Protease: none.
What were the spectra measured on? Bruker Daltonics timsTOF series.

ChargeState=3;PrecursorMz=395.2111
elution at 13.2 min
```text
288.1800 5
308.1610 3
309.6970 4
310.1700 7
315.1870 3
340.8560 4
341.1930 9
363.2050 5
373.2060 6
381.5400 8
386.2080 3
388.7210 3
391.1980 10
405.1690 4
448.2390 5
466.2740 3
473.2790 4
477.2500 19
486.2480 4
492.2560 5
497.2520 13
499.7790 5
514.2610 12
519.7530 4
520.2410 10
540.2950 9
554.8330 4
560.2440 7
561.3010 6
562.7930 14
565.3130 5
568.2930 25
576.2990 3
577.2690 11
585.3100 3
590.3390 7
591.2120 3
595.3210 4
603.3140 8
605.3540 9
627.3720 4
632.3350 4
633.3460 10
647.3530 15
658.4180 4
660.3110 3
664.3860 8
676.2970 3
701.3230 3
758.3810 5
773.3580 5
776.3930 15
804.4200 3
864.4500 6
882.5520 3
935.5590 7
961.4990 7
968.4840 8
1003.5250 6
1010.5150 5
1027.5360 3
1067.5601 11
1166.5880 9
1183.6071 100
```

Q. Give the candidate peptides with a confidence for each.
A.
1. RSFEGIRRY, very high

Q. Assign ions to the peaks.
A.
363.21: a3
373.21: b3-H2O
388.72: y6-NH3²⁺
391.20: b3
477.25: y3-NH3
492.26: a4
514.26: y8²⁺
520.24: b4
560.24: b5-NH3
577.27: b5
590.34: y4-NH3
647.35: y5-NH3
664.39: y5
776.39: y6-NH3
1010.52: y8-NH3
1027.54: y8
1183.61: p

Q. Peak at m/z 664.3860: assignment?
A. Identity of m/z 664.3860: y5 - the last 5 residues (GIRRY), charge 1+.

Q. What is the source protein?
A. T-cell surface glycoprotein CD1a (CD1A, P06126), residues 93 to 101.